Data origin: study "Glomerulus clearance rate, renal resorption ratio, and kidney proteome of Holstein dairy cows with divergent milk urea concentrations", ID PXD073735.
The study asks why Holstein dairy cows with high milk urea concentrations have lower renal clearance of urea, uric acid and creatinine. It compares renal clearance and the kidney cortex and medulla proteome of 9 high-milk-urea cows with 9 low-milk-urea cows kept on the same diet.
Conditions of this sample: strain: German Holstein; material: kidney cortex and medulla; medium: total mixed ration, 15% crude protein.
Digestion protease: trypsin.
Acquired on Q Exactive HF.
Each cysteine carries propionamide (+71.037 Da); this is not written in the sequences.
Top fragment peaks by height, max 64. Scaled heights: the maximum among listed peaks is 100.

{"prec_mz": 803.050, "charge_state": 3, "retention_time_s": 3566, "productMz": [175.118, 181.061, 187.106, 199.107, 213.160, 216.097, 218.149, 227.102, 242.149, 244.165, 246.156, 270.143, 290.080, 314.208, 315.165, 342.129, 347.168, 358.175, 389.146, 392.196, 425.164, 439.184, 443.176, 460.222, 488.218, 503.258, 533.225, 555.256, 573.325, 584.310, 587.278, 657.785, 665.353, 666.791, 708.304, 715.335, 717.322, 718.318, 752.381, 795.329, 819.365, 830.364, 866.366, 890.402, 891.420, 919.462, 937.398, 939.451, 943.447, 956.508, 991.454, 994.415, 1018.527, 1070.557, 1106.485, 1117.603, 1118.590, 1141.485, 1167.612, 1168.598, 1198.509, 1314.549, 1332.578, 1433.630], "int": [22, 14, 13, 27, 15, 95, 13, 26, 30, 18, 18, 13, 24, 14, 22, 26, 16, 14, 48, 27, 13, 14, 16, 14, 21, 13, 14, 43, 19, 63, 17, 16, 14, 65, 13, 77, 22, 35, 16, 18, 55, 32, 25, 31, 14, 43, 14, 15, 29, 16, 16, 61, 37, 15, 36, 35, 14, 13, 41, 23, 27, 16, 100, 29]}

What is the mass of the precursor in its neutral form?
That works out to 2406.128 Da: (m/z − 1.00728) × 3.

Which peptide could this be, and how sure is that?
SQVSLSVSSVTPEDTATYYCAK, probability 99%

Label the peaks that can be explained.
218.149 y2
392.196 y3
555.256 y4
718.318 y5
819.365 y6
890.402 y7
991.454 y8
1106.485 y9
1332.578 y11
666.791 y11 2+
1433.630 y12
717.322 y12 2+
216.097 b2
315.165 b3
1314.549 y11-H2O
657.785 y11-H2O 2+
708.304 y12-H2O 2+
584.310 b6-H2O
956.508 b10-H2O
187.106 int(VS)
199.107 int(TP)
227.102 int(PE)
342.129 int(PED)
443.176 int(TPED)

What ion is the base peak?
For m/z 1332.578, the assignment is y11: the last 11 residues (PEDTATYYCAK), charge 1+.